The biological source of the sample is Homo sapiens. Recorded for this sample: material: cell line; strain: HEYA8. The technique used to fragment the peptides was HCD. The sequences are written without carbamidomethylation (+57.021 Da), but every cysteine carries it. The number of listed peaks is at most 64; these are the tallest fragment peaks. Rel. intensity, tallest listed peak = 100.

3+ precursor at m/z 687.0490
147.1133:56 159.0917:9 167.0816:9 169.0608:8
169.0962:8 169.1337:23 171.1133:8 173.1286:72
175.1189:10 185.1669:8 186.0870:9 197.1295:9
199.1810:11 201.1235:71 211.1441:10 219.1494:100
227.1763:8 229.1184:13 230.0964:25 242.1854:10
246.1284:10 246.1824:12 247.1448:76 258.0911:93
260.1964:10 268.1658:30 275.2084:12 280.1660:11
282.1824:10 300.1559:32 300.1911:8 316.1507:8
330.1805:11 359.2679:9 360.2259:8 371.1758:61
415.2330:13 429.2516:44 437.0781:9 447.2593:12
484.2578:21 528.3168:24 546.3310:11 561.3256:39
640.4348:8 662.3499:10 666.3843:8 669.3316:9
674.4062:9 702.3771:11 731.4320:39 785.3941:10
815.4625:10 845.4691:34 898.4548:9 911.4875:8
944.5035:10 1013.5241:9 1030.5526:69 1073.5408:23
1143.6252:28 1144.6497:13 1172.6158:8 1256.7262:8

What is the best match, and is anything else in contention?
VFLSVPCILGQNGISDLVK
Confidence in the match: very strong

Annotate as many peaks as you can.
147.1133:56[y1] 159.0917:9[unknown] 167.0816:9[unknown] 169.0608:8[unknown]
169.0962:8[unknown] 169.1337:23[VP-CO internal] 171.1133:8[LG internal] 173.1286:72[LS-CO internal]
175.1189:10[unknown] 185.1669:8[unknown] 186.0870:9[GQ internal] 197.1295:9[VP internal]
199.1810:11[IL-CO internal] 201.1235:71[LS internal] 211.1441:10[unknown] 219.1494:100[a2]
227.1763:8[IL internal] 229.1184:13[DL internal] 230.0964:25[PC-CO internal] 242.1854:10[unknown]
246.1284:10[unknown] 246.1824:12[y2] 247.1448:76[b2] 258.0911:93[PC internal]
260.1964:10[unknown] 268.1658:30[unknown] 275.2084:12[unknown] 280.1660:11[unknown]
282.1824:10[LSV-H2O internal] 300.1559:32[unknown] 300.1911:8[LSV internal] 316.1507:8[ISD internal]
330.1805:11[unknown] 359.2679:9[y3] 360.2259:8[b3] 371.1758:61[PCI internal]
415.2330:13[unknown] 429.2516:44[b4-H2O] 437.0781:9[unknown] 447.2593:12[b4]
484.2578:21[PCIL internal] 528.3168:24[b5-H2O] 546.3310:11[b5] 561.3256:39[y5]
640.4348:8[unknown] 662.3499:10[unknown] 666.3843:8[unknown] 669.3316:9[unknown]
674.4062:9[y6] 702.3771:11[unknown] 731.4320:39[y7] 785.3941:10[b7-H2O]
815.4625:10[unknown] 845.4691:34[y8] 898.4548:9[unknown] 911.4875:8[unknown]
944.5035:10[unknown] 1013.5241:9[y10-NH3] 1030.5526:69[y10] 1073.5408:23[unknown]
1143.6252:28[y11] 1144.6497:13[unknown] 1172.6158:8[unknown] 1256.7262:8[y12]

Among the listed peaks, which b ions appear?
b2, b3, b4 and b5.

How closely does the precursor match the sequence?
Computed m/z 687.0467, giving +3.3 ppm error.

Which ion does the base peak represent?
You are looking at a2 at m/z 219.1494, which corresponds to the first 2 residues (VF), charge 1+, minus CO.

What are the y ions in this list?
y1, y2, y3, y5, y6, y7, y8, y10, y11 and y12.